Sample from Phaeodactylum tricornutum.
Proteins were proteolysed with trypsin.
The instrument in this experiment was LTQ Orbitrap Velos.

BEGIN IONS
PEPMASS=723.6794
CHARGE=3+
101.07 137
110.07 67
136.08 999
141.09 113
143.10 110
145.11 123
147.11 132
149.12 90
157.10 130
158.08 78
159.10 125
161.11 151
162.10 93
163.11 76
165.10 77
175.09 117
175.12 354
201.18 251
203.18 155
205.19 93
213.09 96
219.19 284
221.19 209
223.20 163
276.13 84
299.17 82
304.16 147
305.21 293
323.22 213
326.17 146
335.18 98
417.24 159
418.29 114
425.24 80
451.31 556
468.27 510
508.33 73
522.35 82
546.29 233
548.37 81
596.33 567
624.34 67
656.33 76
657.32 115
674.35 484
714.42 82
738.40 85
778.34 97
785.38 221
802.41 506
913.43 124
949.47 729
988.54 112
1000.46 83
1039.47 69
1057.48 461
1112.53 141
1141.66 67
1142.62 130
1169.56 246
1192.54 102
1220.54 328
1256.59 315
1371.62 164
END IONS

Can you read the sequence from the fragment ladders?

In neutral form, the 3+ precursor at m/z 723.6794 has a mass of 2168.016 Da.

y series, C-terminal end first, starting from the mass of water plus a proton (19.018):
y1 175.12: +156.10 = R
y2 304.16: +129.04 = E
y3 417.24: +113.08 = L/I
y4 546.29: +129.05 = E
y5 674.35: +128.06 = Q
y6 802.41: +128.06 = Q
y7 949.47: +147.06 = F
y8 1112.53: +163.06 = Y
y9 1169.56: +57.03 = G
y10 1256.59: +87.03 = S
y11 1371.62: +115.03 = D
Between the last y ion and the whole peptide (MH+): 797.40 = a stretch of undetermined residues

b series, read from the N-terminus, starting from a proton (1.007):
b1 468.27: +467.26 = Y with the terminal +304.21
b2 596.33: +128.06 = Q
b4 913.43: +317.10 = a gap that fits M + W (order open)
b5 1000.46: +87.03 = S
b6 1057.48: +57.02 = G
b7 1220.54: +163.06 = Y

The complement of y 1371.62 lies 202.08 from b 596.33: a gap that fits A + M, or T + T (order open)

Together the steps give (+304.21)-YQ[202.08]DSGYFQQELER, with each open stretch written as its mass. Leu and Ile weigh the same, so both are written L.

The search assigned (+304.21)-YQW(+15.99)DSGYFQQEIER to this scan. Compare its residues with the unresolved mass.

Gap 202.08 -> W(+15.99) (202.074)
The peptide's calculated mass is 2168.012 Da.

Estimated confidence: highly likely
Fragment matches: imm Q = 101.07; imm Y = 136.08; y1 = 175.12; internal-FQ = 276.13; y2 = 304.16; tag ion = 305.21; y3 = 417.24; b1 = 468.27; y4 = 546.29; b2 = 596.33; y5-H2O = 656.33; y5-NH3 = 657.32; y5 = 674.35; y12-H2O 2+ = 778.34; y6-NH3 = 785.38; y6 = 802.41; b4 = 913.43; y7 = 949.47; b5 = 1000.46; b6-H2O = 1039.47; b6 = 1057.48; y8 = 1112.53; y9 = 1169.56; b7 = 1220.54; y10 = 1256.59; y11 = 1371.62